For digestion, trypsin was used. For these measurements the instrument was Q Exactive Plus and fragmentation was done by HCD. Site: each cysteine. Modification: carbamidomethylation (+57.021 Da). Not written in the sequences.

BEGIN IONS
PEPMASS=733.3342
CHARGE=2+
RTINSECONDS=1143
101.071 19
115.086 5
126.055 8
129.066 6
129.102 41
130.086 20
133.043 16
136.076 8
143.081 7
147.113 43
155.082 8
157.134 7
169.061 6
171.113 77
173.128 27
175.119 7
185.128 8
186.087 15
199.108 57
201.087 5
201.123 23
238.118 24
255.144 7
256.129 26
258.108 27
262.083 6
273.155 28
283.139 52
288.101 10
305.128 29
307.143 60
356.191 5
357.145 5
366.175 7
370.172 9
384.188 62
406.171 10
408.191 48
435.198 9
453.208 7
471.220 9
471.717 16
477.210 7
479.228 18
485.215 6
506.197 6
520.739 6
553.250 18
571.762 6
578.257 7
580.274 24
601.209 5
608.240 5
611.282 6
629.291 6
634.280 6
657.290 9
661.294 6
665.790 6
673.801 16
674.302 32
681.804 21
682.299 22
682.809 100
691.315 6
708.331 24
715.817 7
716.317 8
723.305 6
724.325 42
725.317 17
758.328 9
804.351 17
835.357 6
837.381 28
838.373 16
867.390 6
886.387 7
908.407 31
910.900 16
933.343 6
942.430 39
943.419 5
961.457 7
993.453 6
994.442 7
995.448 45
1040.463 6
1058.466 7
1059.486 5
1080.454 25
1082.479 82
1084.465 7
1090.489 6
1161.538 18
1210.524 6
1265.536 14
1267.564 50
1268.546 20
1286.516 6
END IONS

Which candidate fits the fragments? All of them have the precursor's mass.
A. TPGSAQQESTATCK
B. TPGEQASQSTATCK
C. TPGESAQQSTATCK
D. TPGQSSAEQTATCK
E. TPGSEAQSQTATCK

Answer D: TPGQSSAEQTATCK. Matching b and y ions: 13 for A, 13 for B, 13 for C, 22 for D and 15 for E.

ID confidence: 99%
Peak identities: 101.071 imm Q | 129.102 y1-18 | 130.086 y1-17 | 133.043 imm C(cam) | 147.113 y1 | 155.082 int. PG | 171.113 a2 | 186.087 int. GQ | 199.108 b2 | 201.087 int. AE | 238.118 b3-18 | 256.129 b3 | 258.108 int. EQ | 262.083 int. TC | 283.139 int. PGQ | 307.143 y2 | 356.191 a4 | 366.175 b4-18 | 370.172 int. PGQS | 384.188 b4 | 408.191 y3 | 453.208 b5-18 | 471.220 b5 | 479.228 y4 | 580.274 y5 | 611.282 b7-18 | 629.291 b7 | 634.280 y12^2 | 673.801 y13-18^2 | 674.302 y13-17^2 | 682.809 y13^2 | 691.315 y6-17 | 708.331 y6 | 724.325 p-18^2 | 758.328 b8 | 837.381 y7 | 886.387 b9 | 908.407 y8 | 995.448 y9 | 1040.463 b11-18 | 1058.466 b11 | 1082.479 y10 | 1210.524 y11 | 1267.564 y12